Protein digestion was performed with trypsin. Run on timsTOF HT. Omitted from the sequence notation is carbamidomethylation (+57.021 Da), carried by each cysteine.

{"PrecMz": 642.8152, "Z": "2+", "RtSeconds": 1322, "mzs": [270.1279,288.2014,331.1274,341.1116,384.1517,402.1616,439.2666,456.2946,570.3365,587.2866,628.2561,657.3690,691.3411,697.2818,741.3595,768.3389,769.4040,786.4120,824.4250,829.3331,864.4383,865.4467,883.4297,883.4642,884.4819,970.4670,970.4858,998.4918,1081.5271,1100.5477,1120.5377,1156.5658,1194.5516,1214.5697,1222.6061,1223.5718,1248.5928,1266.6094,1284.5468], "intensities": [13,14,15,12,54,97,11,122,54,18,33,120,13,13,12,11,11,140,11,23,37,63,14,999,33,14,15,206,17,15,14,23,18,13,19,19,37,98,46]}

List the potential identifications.
- AGGTDPESNPALR: secure, 99%

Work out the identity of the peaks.
mz,ion
288.2014,y2
331.1274,int(ESN)
384.1517,b5-H2O
402.1616,b5
439.2666,y4-NH3
456.2946,y4
570.3365,y5
628.2561,b7
657.3690,y6
697.2818,b8-H2O
786.4120,y7
829.3331,b9
865.4467,y8-H2O
883.4642,y8
998.4918,y9
1081.5271,y10-H2O
1156.5658,y11

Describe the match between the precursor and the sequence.
Theory gives m/z 642.8126; the error is then +4.1 ppm.

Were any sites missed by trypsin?
Count: 0.

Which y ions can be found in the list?
y2, y4, y5, y6, y7, y8, y9 and y11.